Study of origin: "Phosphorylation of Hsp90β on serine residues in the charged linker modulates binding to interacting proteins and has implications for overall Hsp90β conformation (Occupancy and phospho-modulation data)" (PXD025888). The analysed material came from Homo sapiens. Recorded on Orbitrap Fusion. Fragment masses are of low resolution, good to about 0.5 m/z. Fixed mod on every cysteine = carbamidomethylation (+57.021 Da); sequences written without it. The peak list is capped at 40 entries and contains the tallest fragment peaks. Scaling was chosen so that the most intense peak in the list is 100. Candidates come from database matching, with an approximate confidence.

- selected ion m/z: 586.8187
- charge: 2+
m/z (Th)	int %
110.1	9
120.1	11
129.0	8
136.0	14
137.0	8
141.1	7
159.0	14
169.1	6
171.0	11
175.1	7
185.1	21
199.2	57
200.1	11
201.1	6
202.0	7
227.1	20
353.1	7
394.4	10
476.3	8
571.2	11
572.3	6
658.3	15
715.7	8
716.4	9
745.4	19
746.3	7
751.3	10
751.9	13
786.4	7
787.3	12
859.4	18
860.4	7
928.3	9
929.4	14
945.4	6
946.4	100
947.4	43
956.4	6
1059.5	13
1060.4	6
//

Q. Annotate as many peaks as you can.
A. {"185.1": "y1 +R[+10.0083]", "571.2": "y4 +SLW", "658.3": "y5 +S", "745.4": "y6 +S", "859.4": "y7 +N", "946.4": "y8 +S", "1059.5": "y9 +L", "227.1": "b2 +LL", "353.1": "y2-H2O", "928.3": "y8-H2O", "929.4": "y8-NH3", "199.2": "a2", "159.0": "W immonium", "746.3": "y6 13C", "860.4": "y7 13C", "947.4": "y8 13C", "1060.4": "y9 13C"}

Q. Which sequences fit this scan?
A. {"LLSNSSSLWR[+10.0083]": "confident, 99%"}

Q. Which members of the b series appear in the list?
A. b2.

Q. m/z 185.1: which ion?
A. The ion observed at m/z 185.1 is y1. It represents the last residue (R), charge 1+.

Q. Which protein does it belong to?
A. Threonine--tRNA ligase, mitochondrial (TARS2, Q9BW92), residues 256 to 265.

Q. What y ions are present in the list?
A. y1, y4, y5, y6, y7, y8 and y9.